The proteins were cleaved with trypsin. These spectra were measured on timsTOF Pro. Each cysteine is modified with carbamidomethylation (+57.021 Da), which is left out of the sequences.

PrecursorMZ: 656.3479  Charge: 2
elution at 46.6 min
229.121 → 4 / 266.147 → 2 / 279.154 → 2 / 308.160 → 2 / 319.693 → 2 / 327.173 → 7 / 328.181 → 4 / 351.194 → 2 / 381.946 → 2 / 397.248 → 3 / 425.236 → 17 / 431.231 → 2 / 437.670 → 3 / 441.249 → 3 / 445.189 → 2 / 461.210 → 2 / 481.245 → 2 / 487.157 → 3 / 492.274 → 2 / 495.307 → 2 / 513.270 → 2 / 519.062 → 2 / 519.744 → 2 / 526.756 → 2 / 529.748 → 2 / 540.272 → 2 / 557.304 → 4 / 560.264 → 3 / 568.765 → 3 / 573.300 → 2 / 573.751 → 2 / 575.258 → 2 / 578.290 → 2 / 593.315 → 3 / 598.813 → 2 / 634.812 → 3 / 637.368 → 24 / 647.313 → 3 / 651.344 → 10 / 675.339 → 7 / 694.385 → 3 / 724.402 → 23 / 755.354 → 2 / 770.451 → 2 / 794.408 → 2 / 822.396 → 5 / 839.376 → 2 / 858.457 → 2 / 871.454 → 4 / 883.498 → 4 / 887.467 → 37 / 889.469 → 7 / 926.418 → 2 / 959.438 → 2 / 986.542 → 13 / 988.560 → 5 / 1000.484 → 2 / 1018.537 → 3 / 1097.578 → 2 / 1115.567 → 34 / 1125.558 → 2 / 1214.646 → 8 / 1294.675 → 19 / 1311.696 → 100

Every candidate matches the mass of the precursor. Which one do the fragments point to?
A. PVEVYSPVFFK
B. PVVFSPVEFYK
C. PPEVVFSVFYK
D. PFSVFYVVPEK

Option A.

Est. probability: 99%
Peak labels:
- b3-H2O, 308.160
- b4, 425.236
- internal-SPVF, 431.231
- y3, 441.249
- y10-H2O^2+, 598.813
- y5, 637.368
- b6, 675.339
- y6, 724.402
- b8, 871.454
- y7, 887.467
- y8, 986.542
- b9, 1018.537
- y9-H2O, 1097.578
- y9, 1115.567
- y10, 1214.646
- p, 1311.696